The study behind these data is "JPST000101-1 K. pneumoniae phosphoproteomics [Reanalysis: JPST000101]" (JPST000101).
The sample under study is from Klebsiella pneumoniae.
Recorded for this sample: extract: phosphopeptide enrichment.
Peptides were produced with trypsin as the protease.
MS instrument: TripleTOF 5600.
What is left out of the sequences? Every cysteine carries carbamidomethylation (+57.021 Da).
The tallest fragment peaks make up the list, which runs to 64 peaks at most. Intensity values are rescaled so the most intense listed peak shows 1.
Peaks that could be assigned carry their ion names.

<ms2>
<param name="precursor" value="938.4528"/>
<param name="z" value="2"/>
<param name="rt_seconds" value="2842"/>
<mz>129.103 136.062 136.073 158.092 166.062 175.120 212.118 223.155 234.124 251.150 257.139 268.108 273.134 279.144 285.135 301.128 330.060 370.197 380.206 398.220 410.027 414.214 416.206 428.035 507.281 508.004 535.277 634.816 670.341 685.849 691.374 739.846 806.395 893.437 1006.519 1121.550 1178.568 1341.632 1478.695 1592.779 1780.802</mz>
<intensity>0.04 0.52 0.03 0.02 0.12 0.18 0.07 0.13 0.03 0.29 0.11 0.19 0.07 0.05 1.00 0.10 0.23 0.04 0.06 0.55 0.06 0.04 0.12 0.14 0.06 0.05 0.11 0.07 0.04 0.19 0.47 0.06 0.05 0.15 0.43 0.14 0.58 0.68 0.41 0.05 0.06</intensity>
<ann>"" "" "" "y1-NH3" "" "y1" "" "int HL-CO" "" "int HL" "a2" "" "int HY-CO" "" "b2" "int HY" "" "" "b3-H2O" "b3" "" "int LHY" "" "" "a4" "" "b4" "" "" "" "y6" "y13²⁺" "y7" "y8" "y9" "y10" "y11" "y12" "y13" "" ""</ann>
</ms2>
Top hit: FHLHYGDLSDTSNLTR (firm, 99%)
Modifications: none; Calculated monoisotopic mass: 1874.8911 Da; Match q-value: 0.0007; Source protein: GDP-mannose 4,6-dehydratase (gmd, Q5KQY5); Residues: 69-84; Precursor neutral mass: 1874.891 Da